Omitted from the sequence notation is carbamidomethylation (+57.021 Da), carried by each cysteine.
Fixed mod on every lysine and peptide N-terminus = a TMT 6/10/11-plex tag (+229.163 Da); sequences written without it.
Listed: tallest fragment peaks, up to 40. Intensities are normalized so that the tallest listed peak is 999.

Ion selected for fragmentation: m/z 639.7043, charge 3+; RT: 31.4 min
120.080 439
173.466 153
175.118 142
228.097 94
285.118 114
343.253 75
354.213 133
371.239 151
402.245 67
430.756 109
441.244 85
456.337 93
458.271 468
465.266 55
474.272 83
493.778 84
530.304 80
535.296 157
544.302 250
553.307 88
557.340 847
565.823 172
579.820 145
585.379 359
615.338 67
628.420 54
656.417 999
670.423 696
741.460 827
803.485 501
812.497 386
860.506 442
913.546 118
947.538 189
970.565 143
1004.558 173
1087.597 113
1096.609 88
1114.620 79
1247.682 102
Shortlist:
1. LIEAFGSGTAAIVSPVR [99%]
PTMs: only the fixed ones; Precursor mass error: -1.2 ppm; Intensity explained: 82%; Backbone bonds with an ion: 15 of 16; Protein match: Branched-chain-amino-acid aminotransferase (CTHT_0042870, G0SAN1); Protein positions: 352-368; Measured neutral mass: 1916.091 Da
Peak annotations:
120.080  immonium F
175.118  y1
343.253  b1
354.213  y3-NH3
371.239  y3
441.244  y4-NH3
456.337  b2
458.271  y4
557.340  y5
585.379  b3
628.420  a4
656.417  b4
670.423  y6
741.460  y7
803.485  b5
812.497  y8
860.506  b6
913.546  y9
947.538  b7
970.565  y10
1004.558  b8
1087.597  b9-H2O
1096.609  y12-H2O
1114.620  y12
1247.682  b11

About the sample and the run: The sample under study is from Thermochaetoides thermophila. Sample details: strain: CGMCC 3.17990; material: mycelium; medium: CCM medium; time: 3 days growth; temperature: 30, 50 and 55 °C mixed in one TMT set; fraction: 8. The sample was digested using trypsin. MS instrument: Q Exactive Plus | fragmentation: HCD.